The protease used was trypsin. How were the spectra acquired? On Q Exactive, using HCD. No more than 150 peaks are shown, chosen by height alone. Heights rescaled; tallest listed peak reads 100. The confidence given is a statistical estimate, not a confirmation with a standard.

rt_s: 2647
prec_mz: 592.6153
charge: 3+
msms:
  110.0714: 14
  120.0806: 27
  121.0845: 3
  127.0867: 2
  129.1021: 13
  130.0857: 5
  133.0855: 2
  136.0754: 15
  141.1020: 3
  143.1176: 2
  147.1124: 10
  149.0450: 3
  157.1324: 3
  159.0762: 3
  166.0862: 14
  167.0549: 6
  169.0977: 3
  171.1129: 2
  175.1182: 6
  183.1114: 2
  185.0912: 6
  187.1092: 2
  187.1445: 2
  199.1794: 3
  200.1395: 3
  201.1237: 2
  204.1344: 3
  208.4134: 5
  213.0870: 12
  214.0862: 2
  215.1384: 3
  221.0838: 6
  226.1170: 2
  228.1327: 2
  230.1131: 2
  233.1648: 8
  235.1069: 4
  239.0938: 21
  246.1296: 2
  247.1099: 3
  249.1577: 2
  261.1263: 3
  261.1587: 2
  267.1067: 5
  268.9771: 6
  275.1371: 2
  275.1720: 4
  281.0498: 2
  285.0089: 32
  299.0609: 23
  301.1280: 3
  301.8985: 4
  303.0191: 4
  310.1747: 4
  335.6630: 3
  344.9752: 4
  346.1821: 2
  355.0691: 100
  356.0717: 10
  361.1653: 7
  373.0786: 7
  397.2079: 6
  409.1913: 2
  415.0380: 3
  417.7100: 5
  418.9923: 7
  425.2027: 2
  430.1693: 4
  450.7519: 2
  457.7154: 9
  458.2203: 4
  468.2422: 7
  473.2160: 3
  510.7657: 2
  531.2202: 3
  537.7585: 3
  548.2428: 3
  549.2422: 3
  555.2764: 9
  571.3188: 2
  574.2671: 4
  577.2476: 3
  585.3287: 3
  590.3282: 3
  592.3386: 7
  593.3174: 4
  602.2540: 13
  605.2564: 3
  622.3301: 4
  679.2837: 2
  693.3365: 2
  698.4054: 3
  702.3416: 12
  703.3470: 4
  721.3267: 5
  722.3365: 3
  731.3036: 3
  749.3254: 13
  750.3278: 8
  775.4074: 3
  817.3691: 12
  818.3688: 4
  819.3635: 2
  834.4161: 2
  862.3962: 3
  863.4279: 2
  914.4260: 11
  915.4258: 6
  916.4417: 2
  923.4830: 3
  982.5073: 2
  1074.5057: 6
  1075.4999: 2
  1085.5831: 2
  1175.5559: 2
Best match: ATYHEFLPN(+0.98)FSASYK
Match probability: 99%
Modified residues: deamidation on N9
Mass error: +2.1 ppm
Intensity explained: 36%
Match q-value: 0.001
Neutral mass: 1774.824 Da
Stretches of unproven order: A1-H4
Peak identities: immonium H (110.0714), immonium F (120.0806), immonium F isotope (121.0845), y1-H2O (129.1021), y1-NH3 (130.0857), immonium Y (136.0754), y1 (147.1124), y4-NH3++ (226.1170), y2 (310.1747), y3 (397.2079), y7++ (409.1913), int(YHE) (430.1693), y8++ (457.7154), y8++ isotope (458.2203), y4 (468.2422), b4 (473.2160), int(TYHE) (531.2202), y5 (555.2764), b5 (602.2540), int(PN(+0.98)FSAS) (605.2564), y6 (702.3416), y6 isotope (703.3470), a6 (721.3267), a6 isotope (722.3365), b6-H2O (731.3036), b6 (749.3254), b6 isotope (750.3278), y7 (817.3691), y7 isotope (818.3688), a7 (834.4161), b7 (862.3962), y8 (914.4260), y8 isotope (915.4258), b9 (1074.5057), b9 isotope (1075.4999)